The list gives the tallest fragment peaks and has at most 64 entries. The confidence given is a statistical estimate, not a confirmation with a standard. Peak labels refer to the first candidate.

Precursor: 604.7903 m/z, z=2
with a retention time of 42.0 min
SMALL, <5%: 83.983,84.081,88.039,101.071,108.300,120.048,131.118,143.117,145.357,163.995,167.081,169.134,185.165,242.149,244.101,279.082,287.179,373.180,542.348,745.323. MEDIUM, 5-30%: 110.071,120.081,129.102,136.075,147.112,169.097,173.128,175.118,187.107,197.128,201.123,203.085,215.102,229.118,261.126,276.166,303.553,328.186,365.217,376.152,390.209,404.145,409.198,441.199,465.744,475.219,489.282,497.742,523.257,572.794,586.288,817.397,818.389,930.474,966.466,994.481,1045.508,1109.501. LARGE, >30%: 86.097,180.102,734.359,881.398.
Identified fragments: 86.097 -> imm L/I; 88.039 -> imm D; 175.118 -> y1; 187.107 -> a2; 201.123 -> int. DL-CO; 215.102 -> b2; 229.118 -> int. DL; 261.126 -> int. LM[Oxidation]; 276.166 -> y2; 279.082 -> int. M[Oxidation]M; 328.186 -> b3; 373.180 -> y3-NH3; 376.152 -> int. DLM[Oxidation]; 390.209 -> y3; 409.198 -> y7-CH4SO^2; 441.199 -> y7^2; 465.744 -> y8-CH4SO^2; 475.219 -> b4; 489.282 -> y4; 497.742 -> y8^2; 572.794 -> precursor-CH4SO^2; 586.288 -> y5-NH3; 734.359 -> y6; 817.397 -> y7-CH4SO; 881.398 -> y7; 930.474 -> y8-CH4SO; 994.481 -> y8; 1045.508 -> y9-CH4SO; 1109.501 -> y9
Candidate: VDLM[Oxidation]MNVNTR - firm, 99%
Mods: oxidation on M4; Formula: C48H85N15O17S2; Monoisotopic mass: 1207.5689 Da; Precursor mass error: -2.4 ppm; Matched intensity: 74%; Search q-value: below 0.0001; Taxon: Bos taurus; Observed mass: 1207.566 Da; Order taken from the database: M5-N6

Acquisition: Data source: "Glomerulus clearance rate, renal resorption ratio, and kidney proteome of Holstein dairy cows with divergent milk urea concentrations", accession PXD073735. The sample is from Bos taurus. Recorded for this sample: strain: German Holstein; material: kidney cortex and medulla; medium: total mixed ration, 15% crude protein. Digestion protease: trypsin. Tandem mass spectra were obtained on Q Exactive HF.